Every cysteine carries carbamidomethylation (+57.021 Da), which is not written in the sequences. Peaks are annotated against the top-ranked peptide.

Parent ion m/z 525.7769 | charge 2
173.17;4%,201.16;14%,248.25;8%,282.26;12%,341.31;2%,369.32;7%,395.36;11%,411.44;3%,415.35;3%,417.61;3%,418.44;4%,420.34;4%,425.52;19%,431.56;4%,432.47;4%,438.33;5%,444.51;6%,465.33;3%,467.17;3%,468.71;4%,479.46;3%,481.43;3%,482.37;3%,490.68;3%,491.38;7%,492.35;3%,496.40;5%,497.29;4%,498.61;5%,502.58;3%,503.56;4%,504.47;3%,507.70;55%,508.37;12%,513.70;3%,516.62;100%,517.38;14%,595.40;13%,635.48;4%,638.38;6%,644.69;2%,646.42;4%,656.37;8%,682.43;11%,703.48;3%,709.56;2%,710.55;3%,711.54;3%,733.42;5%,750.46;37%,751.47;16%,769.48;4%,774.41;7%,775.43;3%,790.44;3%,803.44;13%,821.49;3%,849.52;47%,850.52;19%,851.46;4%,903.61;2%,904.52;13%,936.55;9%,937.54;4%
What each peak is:
248.25  y2
395.36  y3
508.37  y4
595.40  y5
682.43  y6
769.48  y7
282.26  b3
369.32  b4
656.37  b7
803.44  b8
904.52  b9
491.38  y4-17
438.33  b5-18
638.38  b7-18
341.31  a4
516.62  precursor-18^2
492.35  y4-17 M+1
Rank 1: [-17.0265]-QGLSSSLFTK
Probability correct: 0.99
Mods: cyclisation to pyroglutamate on the N-terminus | Calculated mass: 1049.5393 Da | Precursor error: -0.1 ppm | Bonds covered: 7 of 9 | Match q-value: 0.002 | Residues whose order the peaks leave open: Q1-L3

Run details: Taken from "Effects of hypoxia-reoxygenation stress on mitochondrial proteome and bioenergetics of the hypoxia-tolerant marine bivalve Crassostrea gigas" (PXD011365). The origin of the sample is Magallana gigas. Conditions of this sample: material: gill mitochondria; extract: phosphoprotein-enriched mitochondrial proteins. The enzyme used for digestion was trypsin. Ion dissociation was performed by CID. Fragment tolerance: 0.5 m/z.